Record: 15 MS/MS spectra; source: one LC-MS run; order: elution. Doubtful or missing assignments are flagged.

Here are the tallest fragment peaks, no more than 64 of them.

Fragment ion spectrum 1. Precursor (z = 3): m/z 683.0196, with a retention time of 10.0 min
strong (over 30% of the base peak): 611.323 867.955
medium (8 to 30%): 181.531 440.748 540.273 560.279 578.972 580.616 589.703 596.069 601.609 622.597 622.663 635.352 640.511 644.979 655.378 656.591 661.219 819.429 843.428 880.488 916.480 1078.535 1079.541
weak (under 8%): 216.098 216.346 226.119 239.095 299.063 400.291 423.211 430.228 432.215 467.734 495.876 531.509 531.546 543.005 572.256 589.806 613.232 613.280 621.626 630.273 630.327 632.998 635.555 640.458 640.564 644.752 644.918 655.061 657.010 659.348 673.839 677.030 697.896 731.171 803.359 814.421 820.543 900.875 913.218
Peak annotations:
m/z 430.228: y4
m/z 655.378: y6
m/z 880.488: y8
m/z 440.748: y8 2+
m/z 819.429: y17 2+
m/z 867.955: y18 2+
m/z 916.480: y19 2+
m/z 216.098: b3
m/z 611.323: y12-NH3 2+
m/z 226.119: int(GAP)
Proposed sequence: SGAPPPSGSAVSTAPQPKPADK
Conf.: very likely, 90%
Error: -0.6 ppm
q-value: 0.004
Source protein: SRSF protein kinase 1 (SRPK1, Q96SB4)
Organism: Homo sapiens
Order not shown by the fragments: S1-A3, P6-A14, P15-Q16, P17-K18, P19-K22

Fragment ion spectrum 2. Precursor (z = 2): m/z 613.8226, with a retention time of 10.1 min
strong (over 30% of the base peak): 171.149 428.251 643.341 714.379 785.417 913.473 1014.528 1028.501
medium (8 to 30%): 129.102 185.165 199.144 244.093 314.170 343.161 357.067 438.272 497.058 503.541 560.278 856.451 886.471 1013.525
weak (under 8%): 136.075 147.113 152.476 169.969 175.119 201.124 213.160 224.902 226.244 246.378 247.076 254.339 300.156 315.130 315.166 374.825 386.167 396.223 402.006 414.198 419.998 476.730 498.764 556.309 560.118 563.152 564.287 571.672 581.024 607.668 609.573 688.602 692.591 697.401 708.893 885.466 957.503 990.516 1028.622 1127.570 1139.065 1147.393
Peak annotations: none
Proposed sequence: unassigned

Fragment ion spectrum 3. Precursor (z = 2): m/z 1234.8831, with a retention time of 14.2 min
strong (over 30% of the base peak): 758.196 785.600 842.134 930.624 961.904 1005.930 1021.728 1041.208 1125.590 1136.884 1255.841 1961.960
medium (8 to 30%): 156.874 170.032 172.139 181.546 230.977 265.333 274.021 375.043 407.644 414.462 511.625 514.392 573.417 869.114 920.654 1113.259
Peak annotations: none
Proposed sequence: unassigned

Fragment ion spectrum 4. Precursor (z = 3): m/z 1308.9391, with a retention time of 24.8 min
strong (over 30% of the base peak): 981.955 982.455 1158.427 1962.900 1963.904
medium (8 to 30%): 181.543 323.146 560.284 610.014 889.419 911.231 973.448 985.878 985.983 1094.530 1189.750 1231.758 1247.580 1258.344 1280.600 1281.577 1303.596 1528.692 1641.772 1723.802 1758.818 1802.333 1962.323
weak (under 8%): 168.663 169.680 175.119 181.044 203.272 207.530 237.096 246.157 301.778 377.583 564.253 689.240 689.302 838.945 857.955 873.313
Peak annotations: none
Proposed sequence: no reliable match

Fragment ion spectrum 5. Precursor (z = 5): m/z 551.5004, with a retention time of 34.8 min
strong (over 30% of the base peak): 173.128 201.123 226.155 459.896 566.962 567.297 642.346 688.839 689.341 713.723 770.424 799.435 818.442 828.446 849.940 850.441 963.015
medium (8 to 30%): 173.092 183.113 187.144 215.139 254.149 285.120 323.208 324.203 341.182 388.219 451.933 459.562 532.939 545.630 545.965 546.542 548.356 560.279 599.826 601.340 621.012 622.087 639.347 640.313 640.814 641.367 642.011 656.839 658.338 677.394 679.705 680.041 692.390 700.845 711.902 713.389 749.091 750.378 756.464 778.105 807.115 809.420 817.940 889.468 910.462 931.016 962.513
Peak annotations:
m/z 640.313: y10 2+
m/z 688.839: y11 2+
m/z 459.562: y11 3+
m/z 849.940: y14 2+
m/z 566.962: y14 3+
m/z 962.513: y16 2+
m/z 642.011: y16 3+
m/z 679.705: y17 3+
m/z 713.389: y18 3+
m/z 201.123: b2
m/z 656.839: y11-CH4SO 2+
m/z 817.940: y14-CH4SO 2+
m/z 183.113: b2-H2O
m/z 254.149: b3-H2O
m/z 341.182: b4-H2O
m/z 173.128: a2
m/z 323.208: int(PKP)
m/z 548.356: int(PKPPK)
m/z 567.297: y14 3+ isotope
m/z 640.814: y10 2+ isotope
m/z 680.041: y17 3+ isotope
m/z 689.341: y11 2+ isotope
m/z 818.442: y14-CH4SO 2+ isotope
Proposed sequence: VTASSGITIPKPPKPPDKPLM[Oxidation]PYM[Oxidation]R
Conf.: very likely, 90%
Error: +0.0 ppm
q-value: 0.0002
Source protein: SWI/SNF-related matrix-associated actin-dependent regulator of chromatin subfamily E member 1 (SMARCE1, Q969G3)
Organism: Homo sapiens
Order not shown by the fragments: V1-T2, A3-I7, P10-K11, P12-K14, P16-R25

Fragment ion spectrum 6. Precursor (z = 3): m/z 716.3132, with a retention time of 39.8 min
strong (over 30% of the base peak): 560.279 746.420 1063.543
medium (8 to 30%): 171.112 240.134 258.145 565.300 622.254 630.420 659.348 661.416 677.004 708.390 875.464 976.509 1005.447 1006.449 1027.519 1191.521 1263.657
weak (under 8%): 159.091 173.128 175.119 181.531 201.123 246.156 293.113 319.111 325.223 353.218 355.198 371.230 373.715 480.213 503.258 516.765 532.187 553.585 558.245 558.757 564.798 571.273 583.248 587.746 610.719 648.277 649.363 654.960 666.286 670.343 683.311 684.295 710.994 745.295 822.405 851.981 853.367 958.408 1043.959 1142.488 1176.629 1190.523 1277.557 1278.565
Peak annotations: none
Proposed sequence: no reliable match

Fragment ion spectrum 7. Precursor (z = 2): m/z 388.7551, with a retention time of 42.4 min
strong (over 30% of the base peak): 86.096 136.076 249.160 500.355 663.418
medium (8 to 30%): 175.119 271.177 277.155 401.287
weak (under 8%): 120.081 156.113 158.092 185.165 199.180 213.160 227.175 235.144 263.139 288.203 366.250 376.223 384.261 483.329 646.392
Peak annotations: none
Proposed sequence: no confident match

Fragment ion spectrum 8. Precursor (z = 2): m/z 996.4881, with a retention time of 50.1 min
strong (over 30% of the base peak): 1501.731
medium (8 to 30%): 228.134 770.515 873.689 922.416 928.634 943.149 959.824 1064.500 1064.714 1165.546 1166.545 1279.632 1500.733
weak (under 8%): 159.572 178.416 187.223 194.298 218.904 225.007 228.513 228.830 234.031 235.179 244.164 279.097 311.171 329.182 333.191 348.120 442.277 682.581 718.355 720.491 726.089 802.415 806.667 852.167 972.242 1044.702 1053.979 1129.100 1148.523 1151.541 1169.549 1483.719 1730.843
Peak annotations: none
Proposed sequence: no confident match

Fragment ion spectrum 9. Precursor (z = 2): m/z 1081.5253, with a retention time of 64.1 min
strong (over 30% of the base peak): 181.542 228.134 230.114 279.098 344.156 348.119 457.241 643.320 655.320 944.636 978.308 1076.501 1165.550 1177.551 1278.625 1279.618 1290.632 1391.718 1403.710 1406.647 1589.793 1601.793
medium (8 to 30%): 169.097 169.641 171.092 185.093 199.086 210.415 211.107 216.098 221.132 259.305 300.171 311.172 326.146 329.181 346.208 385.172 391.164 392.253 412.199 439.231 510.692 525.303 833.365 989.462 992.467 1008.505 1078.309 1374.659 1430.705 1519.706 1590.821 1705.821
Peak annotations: none
Proposed sequence: no reliable match

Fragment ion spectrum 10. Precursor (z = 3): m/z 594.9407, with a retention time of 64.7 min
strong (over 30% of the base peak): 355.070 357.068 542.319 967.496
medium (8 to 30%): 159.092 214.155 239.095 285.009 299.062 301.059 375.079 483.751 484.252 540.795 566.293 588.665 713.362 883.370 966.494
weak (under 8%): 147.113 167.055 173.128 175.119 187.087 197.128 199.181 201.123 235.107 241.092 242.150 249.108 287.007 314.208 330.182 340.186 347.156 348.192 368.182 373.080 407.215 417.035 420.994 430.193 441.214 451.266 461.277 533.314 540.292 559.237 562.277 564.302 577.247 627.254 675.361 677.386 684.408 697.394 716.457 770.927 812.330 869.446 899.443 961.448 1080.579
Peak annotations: none
Proposed sequence: no peptide assigned
Seems to contain ions of: ANPHNYDAWFDYLR (3+, m/z 594.61): y1 175.119, y3 451.266, y4 566.293, y5 713.362, b7 812.330, b8 883.370, y6 899.443

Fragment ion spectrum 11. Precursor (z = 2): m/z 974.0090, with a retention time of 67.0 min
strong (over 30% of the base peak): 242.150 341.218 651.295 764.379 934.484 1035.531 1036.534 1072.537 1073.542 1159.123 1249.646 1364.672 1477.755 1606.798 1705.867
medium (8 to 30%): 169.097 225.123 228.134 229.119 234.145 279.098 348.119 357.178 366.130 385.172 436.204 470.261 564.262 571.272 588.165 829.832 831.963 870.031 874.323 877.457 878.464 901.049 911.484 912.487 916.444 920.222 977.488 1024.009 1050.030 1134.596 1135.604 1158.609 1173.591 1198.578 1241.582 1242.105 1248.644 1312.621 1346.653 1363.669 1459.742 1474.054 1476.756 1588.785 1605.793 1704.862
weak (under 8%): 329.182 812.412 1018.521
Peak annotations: none
Proposed sequence: no reliable match
Seems to contain ions of: LQVELDNVTGLLSQSDSK (2+, m/z 973.51): y2 234.145, b2 242.150, b3 341.218, y4 436.204, b4 470.261, y5 564.262, y6 651.295, y7 764.379, b7 812.412, y8 877.457, b8 911.484, y9 934.484, y10 1035.531, y11 1134.596, y12 1248.644, y13 1363.669, y14 1476.756, y15 1605.793, y16 1704.862

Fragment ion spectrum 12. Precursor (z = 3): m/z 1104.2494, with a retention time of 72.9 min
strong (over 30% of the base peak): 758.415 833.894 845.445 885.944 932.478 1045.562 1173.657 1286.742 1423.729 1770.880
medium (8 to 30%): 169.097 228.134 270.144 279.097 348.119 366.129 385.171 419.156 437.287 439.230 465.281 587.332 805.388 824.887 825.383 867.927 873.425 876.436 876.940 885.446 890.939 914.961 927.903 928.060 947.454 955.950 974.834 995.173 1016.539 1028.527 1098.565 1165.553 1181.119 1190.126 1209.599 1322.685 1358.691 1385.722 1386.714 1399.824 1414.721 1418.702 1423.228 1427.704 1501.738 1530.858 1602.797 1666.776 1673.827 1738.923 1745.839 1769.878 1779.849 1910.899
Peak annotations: none
Proposed sequence: no reliable match
Seems to contain ions of: IITHPNFNGNTLDNDIMLIKLSSPATLNSR (3+, m/z 1103.91): b4 465.281, y7 758.415, y8 845.445, y9 932.478, y10 1045.562, y11 1173.657, b11 1209.599, y12 1286.742, b12 1322.685, y13 1399.824, y14 1530.858, b15 1666.776, b17 1910.899

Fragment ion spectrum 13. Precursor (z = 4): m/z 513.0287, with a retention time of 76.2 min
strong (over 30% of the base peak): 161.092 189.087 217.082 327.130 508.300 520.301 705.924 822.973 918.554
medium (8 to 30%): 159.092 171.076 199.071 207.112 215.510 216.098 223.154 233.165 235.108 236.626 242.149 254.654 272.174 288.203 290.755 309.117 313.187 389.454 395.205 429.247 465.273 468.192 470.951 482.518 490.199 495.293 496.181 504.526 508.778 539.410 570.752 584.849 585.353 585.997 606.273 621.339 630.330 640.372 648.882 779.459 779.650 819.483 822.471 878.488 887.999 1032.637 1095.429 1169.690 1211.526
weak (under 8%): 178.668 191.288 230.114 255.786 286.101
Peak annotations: none
Proposed sequence: no peptide assigned

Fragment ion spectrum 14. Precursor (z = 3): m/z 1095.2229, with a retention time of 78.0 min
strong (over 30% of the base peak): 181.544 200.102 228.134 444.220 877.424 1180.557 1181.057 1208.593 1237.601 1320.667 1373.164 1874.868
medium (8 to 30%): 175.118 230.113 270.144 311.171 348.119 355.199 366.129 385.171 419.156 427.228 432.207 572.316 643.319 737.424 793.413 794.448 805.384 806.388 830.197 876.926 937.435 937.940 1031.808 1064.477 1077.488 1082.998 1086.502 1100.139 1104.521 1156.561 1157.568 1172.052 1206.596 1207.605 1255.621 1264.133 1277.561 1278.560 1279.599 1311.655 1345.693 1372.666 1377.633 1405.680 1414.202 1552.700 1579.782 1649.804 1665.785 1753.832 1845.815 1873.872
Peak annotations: none
Proposed sequence: none found

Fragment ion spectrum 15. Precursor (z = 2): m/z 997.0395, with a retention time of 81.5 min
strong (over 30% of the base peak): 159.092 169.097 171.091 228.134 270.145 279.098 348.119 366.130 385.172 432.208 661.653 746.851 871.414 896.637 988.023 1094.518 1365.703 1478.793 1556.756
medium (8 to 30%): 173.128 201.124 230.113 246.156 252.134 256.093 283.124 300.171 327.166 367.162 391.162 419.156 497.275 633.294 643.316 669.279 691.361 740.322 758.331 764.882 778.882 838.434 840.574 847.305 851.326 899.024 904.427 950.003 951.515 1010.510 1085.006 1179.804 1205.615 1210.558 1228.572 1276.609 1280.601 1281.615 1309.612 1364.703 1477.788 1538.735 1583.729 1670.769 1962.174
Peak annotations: none
Proposed sequence: no confident match
Seems to contain ions of: QATTIIADNIIFLSDQTK (2+, m/z 996.54): y6 691.361, y7 838.434, y8 951.515, y12 1364.703, y13 1477.788

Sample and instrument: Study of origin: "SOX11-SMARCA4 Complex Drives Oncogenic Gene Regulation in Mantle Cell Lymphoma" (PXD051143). Source organism: Homo sapiens. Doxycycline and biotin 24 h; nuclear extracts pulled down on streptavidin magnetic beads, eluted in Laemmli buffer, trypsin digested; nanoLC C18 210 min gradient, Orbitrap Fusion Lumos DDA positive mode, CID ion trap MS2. Sample conditions: strain: JVM2; material: nuclear protein extract; genotype: BioID2-SOX11 fusion; treatment: doxycycline 0.1 ug/mL and biotin 50 uM; time: 24 h; extract: streptavidin pull-down of biotinylated proteins. Cleaved with trypsin. Fragmentation: HCD; instrument: Orbitrap Fusion Lumos.